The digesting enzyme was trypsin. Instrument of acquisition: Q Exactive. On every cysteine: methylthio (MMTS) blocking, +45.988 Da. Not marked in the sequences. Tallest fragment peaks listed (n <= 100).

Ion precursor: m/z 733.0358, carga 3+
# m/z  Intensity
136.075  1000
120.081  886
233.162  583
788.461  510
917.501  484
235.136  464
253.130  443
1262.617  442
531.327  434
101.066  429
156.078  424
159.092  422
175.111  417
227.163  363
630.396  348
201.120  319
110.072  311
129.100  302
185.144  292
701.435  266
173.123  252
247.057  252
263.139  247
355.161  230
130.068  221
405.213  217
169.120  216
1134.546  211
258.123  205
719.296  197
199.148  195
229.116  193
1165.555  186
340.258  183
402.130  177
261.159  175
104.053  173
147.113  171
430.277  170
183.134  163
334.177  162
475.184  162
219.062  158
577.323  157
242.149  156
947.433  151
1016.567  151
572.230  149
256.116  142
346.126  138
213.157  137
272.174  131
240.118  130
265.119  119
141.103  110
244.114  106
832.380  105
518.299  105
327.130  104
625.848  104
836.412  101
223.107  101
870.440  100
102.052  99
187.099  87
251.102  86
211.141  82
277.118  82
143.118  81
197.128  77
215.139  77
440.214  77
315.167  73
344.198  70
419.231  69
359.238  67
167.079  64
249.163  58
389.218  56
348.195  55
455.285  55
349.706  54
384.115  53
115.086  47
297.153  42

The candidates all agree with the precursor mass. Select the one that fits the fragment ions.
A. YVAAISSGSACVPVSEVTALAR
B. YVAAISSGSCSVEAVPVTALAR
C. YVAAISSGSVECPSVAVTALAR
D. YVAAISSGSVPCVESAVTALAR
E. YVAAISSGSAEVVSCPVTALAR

D (YVAAISSGSVPCVESAVTALAR). Matching the b and y ions to the spectrum gives 9 for A, 9 for B, 11 for C, 15 for D and 9 for E.

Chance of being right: 99%
What each peak is:
imm Y: 136.08
y8: 788.46
y9: 917.50
y12: 1262.62
y5: 531.33
y6: 630.40
y7: 701.44
b2: 263.14
b4: 405.21
y11: 1165.56
y4: 430.28
b3: 334.18
int VAA: 242.15
y10: 1016.57
int VPC: 346.13
b5: 518.30
b9: 836.41
y3: 359.24